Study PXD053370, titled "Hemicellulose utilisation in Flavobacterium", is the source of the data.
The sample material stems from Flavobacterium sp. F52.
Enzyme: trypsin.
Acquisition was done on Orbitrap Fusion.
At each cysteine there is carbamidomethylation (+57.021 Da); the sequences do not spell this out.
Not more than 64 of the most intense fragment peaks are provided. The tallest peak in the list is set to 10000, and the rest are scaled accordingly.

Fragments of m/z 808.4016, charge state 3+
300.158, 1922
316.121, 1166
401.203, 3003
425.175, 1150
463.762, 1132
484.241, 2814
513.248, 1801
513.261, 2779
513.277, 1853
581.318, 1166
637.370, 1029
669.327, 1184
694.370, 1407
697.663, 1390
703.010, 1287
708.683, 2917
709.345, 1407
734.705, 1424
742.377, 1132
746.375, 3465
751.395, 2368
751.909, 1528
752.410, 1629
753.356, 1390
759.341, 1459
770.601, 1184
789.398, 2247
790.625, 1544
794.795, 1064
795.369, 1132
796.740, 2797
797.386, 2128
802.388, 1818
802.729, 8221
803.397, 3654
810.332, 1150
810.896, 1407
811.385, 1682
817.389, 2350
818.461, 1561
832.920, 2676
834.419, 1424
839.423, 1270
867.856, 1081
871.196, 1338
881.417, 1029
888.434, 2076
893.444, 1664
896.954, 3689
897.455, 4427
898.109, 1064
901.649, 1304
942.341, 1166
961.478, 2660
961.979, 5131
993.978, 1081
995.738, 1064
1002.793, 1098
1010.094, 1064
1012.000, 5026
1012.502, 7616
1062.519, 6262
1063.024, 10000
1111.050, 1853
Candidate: GELTTEQYNDLIEKETEAAIR - 90%
PTMs: none; Share of listed intensity explained: 57%; Cleavages seen: 9 of 20; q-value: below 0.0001; Observed mass: 2422.183 Da; Residues the ladder does not order: G1-E2, D10-K14, E15-R21
Annotation: b3+ (300.158), b4+ (401.203), b5-H2O+ (484.241), y12++ (694.370), y18+++ (708.683), y13-H2O++ (742.377), y19+++ (746.375), y13++ (751.395), b7+ (759.341), y7+ (789.398), p-H2O+++ (802.388), p-NH3+++ (802.729), y14++ (832.920), y15-NH3++ (888.434), y15++ (896.954), y15++ iso1 (897.455), y16++ (961.478), y16++ iso1 (961.979), y17++ (1012.000), y17++ iso1 (1012.502), y18++ (1062.519), y18++ iso1 (1063.024)